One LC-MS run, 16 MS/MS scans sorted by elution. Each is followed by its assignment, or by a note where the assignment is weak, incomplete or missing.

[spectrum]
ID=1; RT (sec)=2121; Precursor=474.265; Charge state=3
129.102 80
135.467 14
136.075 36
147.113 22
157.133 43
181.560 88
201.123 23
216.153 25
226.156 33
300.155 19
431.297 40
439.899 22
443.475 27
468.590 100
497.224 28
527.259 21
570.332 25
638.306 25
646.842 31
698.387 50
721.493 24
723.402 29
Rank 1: KQALEQYEGVKK [probable, 90%]
Modifications: none; Explained intensity: 54%
Peak assignments:
mz,ion
129.102,y1-H2O
136.075,imm(Y)
147.113,y1
216.153,y4++
431.297,y4
468.590,parent-NH3+++
570.332,b5
646.842,y11++
698.387,b6
723.402,y6

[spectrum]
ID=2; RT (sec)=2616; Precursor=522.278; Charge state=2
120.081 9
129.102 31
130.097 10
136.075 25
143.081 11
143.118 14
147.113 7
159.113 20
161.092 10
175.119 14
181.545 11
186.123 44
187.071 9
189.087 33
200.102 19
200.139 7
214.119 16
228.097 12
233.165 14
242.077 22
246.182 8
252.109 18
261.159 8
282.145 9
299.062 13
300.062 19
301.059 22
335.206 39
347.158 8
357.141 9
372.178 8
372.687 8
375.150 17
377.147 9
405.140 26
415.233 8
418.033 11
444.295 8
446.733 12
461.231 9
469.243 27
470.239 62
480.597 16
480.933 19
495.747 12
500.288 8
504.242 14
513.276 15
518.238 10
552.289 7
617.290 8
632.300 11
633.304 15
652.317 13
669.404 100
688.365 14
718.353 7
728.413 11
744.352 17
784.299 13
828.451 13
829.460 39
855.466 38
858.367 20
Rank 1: STGEPQGVIR [probable, 90%]
Modifications: none; Explained intensity: 27%
Peak assignments:
mz,ion
161.092,a2
175.119,y1
189.087,b2
228.097,b3-H2O
335.206,y6++
347.158,a4
357.141,b4-H2O
375.150,b4
444.295,y4
513.276,parent-H2O++
669.404,y6
855.466,y8

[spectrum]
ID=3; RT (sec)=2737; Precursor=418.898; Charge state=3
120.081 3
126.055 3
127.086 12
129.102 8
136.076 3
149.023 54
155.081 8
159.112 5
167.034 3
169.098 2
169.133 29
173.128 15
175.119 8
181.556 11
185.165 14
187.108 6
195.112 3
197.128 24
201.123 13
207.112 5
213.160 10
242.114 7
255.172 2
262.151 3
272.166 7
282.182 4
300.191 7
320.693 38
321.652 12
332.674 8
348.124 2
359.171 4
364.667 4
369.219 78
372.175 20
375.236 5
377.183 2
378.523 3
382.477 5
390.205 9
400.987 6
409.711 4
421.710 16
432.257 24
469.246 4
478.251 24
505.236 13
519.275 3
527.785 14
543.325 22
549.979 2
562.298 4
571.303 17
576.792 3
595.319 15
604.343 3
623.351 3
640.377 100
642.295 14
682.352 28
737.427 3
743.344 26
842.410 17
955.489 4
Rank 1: LSVIVTHSNER [confident, 99%]
Modifications: none; Explained intensity: 28%
Peak assignments:
mz,ion
173.128,a2
175.119,y1
201.123,b2
282.182,b3-H2O
300.191,b3
321.652,y5++
372.175,y6++
421.710,y7++
469.246,y8-H2O++
478.251,y8++
505.236,y4
519.275,y9-NH3++
527.785,y9++
562.298,y10-H2O++
571.303,y10++
642.295,y5
743.344,y6
842.410,y7
955.489,y8

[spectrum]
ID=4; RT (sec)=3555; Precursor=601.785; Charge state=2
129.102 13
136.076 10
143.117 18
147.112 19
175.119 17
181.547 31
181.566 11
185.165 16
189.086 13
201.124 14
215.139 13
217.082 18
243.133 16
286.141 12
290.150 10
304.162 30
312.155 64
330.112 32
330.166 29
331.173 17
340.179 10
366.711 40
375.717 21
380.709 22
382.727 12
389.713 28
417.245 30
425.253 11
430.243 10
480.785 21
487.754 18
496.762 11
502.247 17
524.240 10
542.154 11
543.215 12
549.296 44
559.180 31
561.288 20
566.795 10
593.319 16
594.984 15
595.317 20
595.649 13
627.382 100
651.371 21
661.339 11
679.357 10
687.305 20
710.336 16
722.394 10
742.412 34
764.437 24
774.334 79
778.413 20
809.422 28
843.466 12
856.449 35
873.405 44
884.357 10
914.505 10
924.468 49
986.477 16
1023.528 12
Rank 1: DTLVSYM[+15.9949]ETK [confident, 99%]
Modifications: oxidation on M7; Explained intensity: 25%
Peak assignments:
mz,ion
129.102,y1-H2O
136.076,imm(Y)
147.112,y1
189.086,a2
217.082,b2
312.155,b3-H2O
330.166,b3
524.240,y4
687.305,y5
710.336,y6-CH4SO
774.334,y6
873.405,y7
986.477,y8
Probably mixed in: EAM[+15.9949]NDPLLER, charge 2, m/z 602.29; its peaks: y1 175.119, y2 304.162, y3 417.245, y5 627.382, y6 742.412, y7 856.449

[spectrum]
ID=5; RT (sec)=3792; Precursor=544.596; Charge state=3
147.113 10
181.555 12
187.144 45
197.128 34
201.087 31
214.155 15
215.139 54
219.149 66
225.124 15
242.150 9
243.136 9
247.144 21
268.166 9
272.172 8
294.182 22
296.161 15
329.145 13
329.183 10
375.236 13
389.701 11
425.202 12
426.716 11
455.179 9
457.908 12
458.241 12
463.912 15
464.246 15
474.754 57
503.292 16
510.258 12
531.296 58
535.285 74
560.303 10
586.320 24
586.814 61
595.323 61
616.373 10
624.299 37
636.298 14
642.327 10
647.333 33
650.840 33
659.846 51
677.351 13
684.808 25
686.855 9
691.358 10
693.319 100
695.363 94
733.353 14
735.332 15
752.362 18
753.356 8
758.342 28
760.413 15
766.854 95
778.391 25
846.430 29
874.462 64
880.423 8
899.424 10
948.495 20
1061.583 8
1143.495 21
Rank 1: VFNKDEFQNSEFK [confident, 99%]
Modifications: none; Explained intensity: 30%
Peak assignments:
mz,ion
147.113,y1
219.149,a2
247.144,b2
294.182,y2
510.258,y4
624.299,y5
636.298,y10++
684.808,y11-NH3++
693.319,y11++
733.353,b6
735.332,y6-NH3
752.362,y6
758.342,y12-NH3++
766.854,y12++
880.423,b7
899.424,y7
1143.495,y9
Probably mixed in: ELAEQLGLSTGEKEK, charge 3, m/z 544.62; its peaks: b2 243.136, y6 691.358, y7 778.391, y9 948.495, y10 1061.583

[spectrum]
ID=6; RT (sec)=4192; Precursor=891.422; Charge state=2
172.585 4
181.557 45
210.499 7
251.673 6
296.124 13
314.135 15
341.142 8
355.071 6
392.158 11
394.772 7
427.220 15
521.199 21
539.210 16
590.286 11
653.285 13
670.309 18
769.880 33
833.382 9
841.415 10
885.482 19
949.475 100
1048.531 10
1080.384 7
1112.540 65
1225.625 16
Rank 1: ENPSEIYPIM[+15.9949]NTTTR [probable, 90%]
Modifications: oxidation on M10; Explained intensity: 70%
Peak assignments:
mz,ion
296.124,int PSE-H2O
314.135,int PSE
341.142,b3
427.220,int PSEI
539.210,b5-H2O
590.286,int PSEIY
653.285,b6-NH3
670.309,b6
769.880,y13++
885.482,y8-CH4SO
949.475,y8
1112.540,y9
1225.625,y10

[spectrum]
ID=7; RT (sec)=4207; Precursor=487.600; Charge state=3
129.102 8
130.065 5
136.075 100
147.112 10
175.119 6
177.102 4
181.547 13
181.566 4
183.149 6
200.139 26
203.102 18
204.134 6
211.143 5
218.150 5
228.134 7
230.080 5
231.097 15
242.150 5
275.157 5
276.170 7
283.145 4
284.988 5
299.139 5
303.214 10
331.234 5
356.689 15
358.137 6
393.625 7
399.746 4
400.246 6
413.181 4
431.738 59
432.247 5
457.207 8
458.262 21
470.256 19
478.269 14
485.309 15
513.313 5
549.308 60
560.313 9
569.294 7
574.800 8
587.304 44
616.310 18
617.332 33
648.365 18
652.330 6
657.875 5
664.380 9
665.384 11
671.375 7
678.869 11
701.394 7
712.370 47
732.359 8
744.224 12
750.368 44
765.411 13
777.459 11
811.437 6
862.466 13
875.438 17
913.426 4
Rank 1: NINDQVLFVDKR [probable, 90%]
Modifications: none; Explained intensity: 13%
Peak assignments:
mz,ion
175.119,y1
200.139,a2
228.134,b2
303.214,y2
457.207,b4
560.313,y9++
617.332,y10++
664.380,y5
777.459,y6
Probably mixed in: KSEIEYYAM[+15.9949]LAK, charge 3, m/z 487.91; its peaks: y1 147.112, y2 218.150, y3 331.234, b4 458.262, y4 478.269, y5 549.308, b5 587.304, y6 712.370, b6 750.368, y7 875.438, b7 913.426

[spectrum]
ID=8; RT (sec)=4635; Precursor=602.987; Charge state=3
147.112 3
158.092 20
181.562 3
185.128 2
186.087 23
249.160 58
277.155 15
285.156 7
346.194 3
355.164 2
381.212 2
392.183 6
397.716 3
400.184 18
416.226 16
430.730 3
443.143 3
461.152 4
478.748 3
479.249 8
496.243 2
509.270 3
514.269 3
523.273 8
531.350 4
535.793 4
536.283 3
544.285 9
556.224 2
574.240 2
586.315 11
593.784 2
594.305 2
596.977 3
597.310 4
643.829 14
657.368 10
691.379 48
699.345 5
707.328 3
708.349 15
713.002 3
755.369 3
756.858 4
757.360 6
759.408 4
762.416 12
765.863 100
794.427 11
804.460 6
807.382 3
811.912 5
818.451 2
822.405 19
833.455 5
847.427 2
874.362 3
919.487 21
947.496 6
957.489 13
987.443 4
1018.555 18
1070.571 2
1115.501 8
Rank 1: KLALDM[+15.9949]ATNAAC[+57.0215]ASLLK [probable, 90%]
Modifications: oxidation on M6 and carbamidomethylation on C12; Explained intensity: 36%
Peak assignments:
mz,ion
147.112,y1
346.194,y6++
430.730,b8++
478.748,b9-H2O++
514.269,b10-H2O++
523.273,b10++
531.350,y5
596.977,parent-H2O+++
597.310,parent-NH3+++
691.379,y6
759.408,b7
762.416,y7
765.863,b15-NH3++
822.405,b16-NH3++
833.455,y8
947.496,y9
Probably mixed in: YLDEDTIYHLQPSGR, charge 3, m/z 602.96; its peaks: b2 277.155, b3 392.183, y4 416.226, y5 544.285, y6 657.368, y7 794.427, y8 957.489, y9 1070.571

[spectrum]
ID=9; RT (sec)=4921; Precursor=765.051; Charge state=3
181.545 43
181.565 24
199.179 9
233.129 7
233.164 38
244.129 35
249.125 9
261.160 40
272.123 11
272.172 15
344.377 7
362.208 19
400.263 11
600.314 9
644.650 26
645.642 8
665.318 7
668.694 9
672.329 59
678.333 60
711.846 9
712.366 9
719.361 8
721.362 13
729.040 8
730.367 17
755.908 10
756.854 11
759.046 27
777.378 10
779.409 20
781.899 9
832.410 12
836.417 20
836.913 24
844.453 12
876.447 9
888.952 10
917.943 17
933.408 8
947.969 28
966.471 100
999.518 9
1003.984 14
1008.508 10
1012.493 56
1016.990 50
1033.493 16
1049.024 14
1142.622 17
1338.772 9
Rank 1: LFTPYTEIEAENEQVEKPR [confident, 99%]
Modifications: none; Explained intensity: 48%
Peak assignments:
mz,ion
233.164,a2
261.160,b2
272.172,y2
362.208,b3
400.263,y3
600.314,y10++
644.650,y16+++
678.333,y17+++
712.366,y12-H2O++
721.362,y12++
759.046,parent-H2O+++
777.378,y13-NH3++
836.417,y14++
836.913,y14++ isotope
917.943,y15++
966.471,y16++
999.518,y8
1016.990,y17++

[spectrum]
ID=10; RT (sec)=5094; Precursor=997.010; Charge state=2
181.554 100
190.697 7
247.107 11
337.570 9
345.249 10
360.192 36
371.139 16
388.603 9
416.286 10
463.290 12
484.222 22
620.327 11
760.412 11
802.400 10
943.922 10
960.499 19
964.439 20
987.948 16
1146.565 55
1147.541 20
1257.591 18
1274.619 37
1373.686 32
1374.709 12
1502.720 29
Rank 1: YTLIEVQGEAESQEAVVK [probable, 90%]
Modifications: none; Explained intensity: 52%
Peak assignments:
mz,ion
247.107,b2-H2O
345.249,y3
360.192,b3-H2O
416.286,y4
620.327,b5
760.412,y7
960.499,y9
1146.565,y11
1257.591,y12-NH3
1274.619,y12
1373.686,y13
1502.720,y14

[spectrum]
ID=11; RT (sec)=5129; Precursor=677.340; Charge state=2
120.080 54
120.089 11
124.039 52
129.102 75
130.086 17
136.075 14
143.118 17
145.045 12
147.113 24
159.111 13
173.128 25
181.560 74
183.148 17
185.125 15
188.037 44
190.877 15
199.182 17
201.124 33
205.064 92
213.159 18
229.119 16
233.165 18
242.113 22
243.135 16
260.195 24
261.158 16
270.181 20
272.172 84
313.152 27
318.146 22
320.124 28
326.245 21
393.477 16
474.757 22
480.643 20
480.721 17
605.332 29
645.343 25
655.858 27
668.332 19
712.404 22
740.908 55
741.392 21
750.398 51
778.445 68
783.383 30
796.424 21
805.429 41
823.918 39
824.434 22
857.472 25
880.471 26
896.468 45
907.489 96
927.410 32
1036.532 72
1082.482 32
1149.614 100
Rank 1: GM[+15.9949]LEEGNLSFLK [confident, 99%]
Modifications: oxidation on M2; Explained intensity: 36%
Peak assignments:
mz,ion
120.080,imm(F)
129.102,y1-H2O
130.086,y1-NH3
147.113,y1
205.064,b2
260.195,y2
318.146,b3
645.343,parent-CH4SO++
668.332,parent-H2O++
778.445,y7
907.489,y8
1036.532,y9
1149.614,y10

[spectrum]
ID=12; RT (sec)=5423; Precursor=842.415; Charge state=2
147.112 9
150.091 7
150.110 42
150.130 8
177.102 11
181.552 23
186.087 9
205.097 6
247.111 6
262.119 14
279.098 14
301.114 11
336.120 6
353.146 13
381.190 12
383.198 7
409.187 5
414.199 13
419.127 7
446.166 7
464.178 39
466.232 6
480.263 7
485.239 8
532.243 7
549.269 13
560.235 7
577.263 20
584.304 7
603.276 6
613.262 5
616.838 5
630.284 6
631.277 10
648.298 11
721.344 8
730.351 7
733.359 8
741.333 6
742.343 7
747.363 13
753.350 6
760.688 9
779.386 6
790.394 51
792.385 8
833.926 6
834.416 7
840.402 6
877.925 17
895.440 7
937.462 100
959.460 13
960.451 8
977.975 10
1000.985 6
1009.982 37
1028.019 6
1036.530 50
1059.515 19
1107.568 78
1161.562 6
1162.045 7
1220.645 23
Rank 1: YDGQIAVFGTDLQEK [confident, 99%]
Modifications: none; Explained intensity: 55%
Peak assignments:
mz,ion
147.112,y1
177.102,int FG-CO
186.087,int GQ
205.097,int FG
279.098,b2
301.114,int DGQ
336.120,b3
414.199,int DGQI
446.166,b4-H2O
464.178,b4
549.269,a5
560.235,b5-NH3
577.263,b5
630.284,b6-H2O
631.277,b6-NH3
648.298,b6
747.363,b7
790.394,y7
937.462,y8
1036.530,y9
1107.568,y10
1220.645,y11

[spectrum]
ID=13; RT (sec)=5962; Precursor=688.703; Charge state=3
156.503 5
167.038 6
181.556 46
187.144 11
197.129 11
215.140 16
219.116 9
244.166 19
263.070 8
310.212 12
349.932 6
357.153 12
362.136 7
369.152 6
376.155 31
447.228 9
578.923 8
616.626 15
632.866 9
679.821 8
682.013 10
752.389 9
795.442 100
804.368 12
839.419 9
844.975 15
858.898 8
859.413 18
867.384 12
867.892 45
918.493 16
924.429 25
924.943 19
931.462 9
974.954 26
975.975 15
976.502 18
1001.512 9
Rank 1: IDM[+15.9949]VPIDLHSVFLGIHGGK [possible, 60%]
Peak assignments:
mz,ion
310.212,int VPI
362.136,int DM[+15.9949]V
376.155,b3
632.866,y12++
795.442,y15++
844.975,y16++
918.493,y17++

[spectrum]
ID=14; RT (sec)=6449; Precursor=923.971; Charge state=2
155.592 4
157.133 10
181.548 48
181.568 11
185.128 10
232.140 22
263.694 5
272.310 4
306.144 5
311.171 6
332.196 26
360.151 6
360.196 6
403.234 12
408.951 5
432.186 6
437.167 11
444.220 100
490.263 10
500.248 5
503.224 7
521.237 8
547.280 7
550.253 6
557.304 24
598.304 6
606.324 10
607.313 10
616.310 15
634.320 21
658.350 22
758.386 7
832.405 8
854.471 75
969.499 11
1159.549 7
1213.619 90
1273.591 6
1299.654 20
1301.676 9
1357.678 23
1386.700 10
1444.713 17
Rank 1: AIFASGSPFDPVTLPDGR [confident, 99%]
Modifications: none; Explained intensity: 71%
Peak assignments:
mz,ion
157.133,a2
185.128,b2
232.140,y2
306.144,int FAS
332.196,b3
403.234,b4
444.220,y4
490.263,b5
557.304,y5
598.304,y11-H2O++
606.324,a7
607.313,y11++
616.310,b7-H2O
634.320,b7
658.350,y6
854.471,y8
969.499,y9
1213.619,y11
1357.678,y13
1444.713,y14

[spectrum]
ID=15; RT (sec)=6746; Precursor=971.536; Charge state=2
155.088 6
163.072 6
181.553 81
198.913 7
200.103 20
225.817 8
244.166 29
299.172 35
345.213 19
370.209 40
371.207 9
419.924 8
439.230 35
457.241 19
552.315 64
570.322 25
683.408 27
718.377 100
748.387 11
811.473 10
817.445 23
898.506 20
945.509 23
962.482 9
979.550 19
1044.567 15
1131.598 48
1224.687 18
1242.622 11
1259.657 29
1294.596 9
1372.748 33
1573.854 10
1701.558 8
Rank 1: RWTIC[+57.0215]TISQLLIFYK [possible, 60%]
Peak assignments:
mz,ion
439.230,y3-H2O
457.241,y3
552.315,y4-H2O
570.322,y4
683.408,y5
1242.622,b10-NH3
1259.657,b10
1372.748,b11

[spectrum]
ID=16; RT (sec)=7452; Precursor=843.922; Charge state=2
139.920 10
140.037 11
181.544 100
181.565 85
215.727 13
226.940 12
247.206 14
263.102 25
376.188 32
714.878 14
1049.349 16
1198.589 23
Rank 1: DFLIGEGEIFEVYR [possible, 60%]
Peak assignments:
mz,ion
263.102,b2
376.188,b3
1198.589,y10

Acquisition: Taxonomy: Mus musculus. The sample: strain: immortalized bone-marrow-derived macrophages (iBMDM); material: cells; genotype: wild type; treatment: Pam3CSK4 priming then transfected Kdo2-lipid A (double stimulation); time: 6 h priming then 24 h transfection. Digestion protease: trypsin. Note that the data were acquired on LTQ Orbitrap Elite with HCD fragmentation.